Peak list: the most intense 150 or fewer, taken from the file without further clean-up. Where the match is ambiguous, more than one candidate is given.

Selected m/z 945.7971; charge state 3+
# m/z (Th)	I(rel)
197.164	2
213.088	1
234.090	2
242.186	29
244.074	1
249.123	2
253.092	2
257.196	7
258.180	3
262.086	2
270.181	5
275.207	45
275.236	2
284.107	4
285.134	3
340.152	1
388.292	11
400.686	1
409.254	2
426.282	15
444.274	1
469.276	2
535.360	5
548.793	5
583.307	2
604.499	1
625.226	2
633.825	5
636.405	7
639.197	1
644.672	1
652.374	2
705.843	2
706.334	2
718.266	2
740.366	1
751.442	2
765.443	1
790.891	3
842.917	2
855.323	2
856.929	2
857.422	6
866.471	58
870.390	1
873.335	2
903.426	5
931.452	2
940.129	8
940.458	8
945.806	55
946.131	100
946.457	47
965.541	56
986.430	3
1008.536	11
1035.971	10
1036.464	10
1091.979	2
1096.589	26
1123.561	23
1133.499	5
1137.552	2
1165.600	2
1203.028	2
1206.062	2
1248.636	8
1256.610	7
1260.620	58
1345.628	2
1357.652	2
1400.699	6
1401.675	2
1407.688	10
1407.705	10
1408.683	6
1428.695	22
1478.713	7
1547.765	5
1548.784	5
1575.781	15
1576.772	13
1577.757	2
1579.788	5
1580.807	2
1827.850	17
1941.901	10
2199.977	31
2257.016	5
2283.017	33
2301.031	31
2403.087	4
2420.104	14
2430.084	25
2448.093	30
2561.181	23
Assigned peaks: 275.207: y_2 +KK, 388.292: y_3 +L, 535.360: y_4 +F, 636.405: y_5 +T, 765.443: y_6 +E, 1008.536: y_8 +NE, 1123.561: y_9 +D, 1260.620: y_10 +H, 1407.688: y_11 +F, 1478.713: y_12 +A, 1579.788: y_13 +T, 270.181: b_2 +[Carbamidomethyl]-LV, 426.282: b_3 +R, 652.374: b_5 +PE, 751.442: b_6 +V, 866.471: b_7 +D, 965.541: b_8 +V, 1096.589: b_9 +M, 548.793: b_9^2, 1256.610: b_10 +C[Carbamidomethyl], 1357.652: b_11 +T, 1428.695: b_12 +A, 1827.850: b_15 +FHD, 1941.901: b_16 +N, 1035.971: b_17^2 +E, 2199.977: b_18 +E, 2301.031: b_19 +T, 2448.093: b_20 +F, 2561.181: b_21 +L, 257.196: y_2-H2O, 258.180: y_2-NH3, 409.254: b_3-NH3, 705.843: b_12-H2O^2, 706.334: b_12-NH3^2, 1091.979: b_18-NH3^2, 2283.017: b_19-H2O, 2430.084: b_20-H2O, 242.186: a_2, 1400.699: a_12, 2420.104: a_20, 940.129: precursor-NH3^3, 234.090: C[Carbamidomethyl]T-CO internal, 244.074: C[Carbamidomethyl]T-H2O internal, 249.123: TF internal, 253.092: HD internal, 262.086: C[Carbamidomethyl]T internal, 285.134: FH internal, 940.458: precursor-NH3^3+i, 1036.464: b_17^2+i, 1408.683: y_11+i
Best candidate: [Carbamidomethyl]-LVRPEVDVMC[Carbamidomethyl]TAFHDNEETFLKK - leaning
Precursor neutral mass: 2834.369 Da

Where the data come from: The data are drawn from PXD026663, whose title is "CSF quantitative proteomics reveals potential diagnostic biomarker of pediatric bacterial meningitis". The specimen is from Homo sapiens. Label-free proteomics of cerebrospinal fluid from children with bacterial meningitis, viral meningitis and non-infected hospital controls. The aim is to find proteins that distinguish bacterial meningitis from the other groups as diagnostic biomarkers. Sample conditions: material: cerebrospinal fluid. The digest was prepared with trypsin. The experiment used Q Exactive as its mass spectrometer. Fragment m/z values are singly charged equivalents where a charge could be assigned, and as recorded otherwise.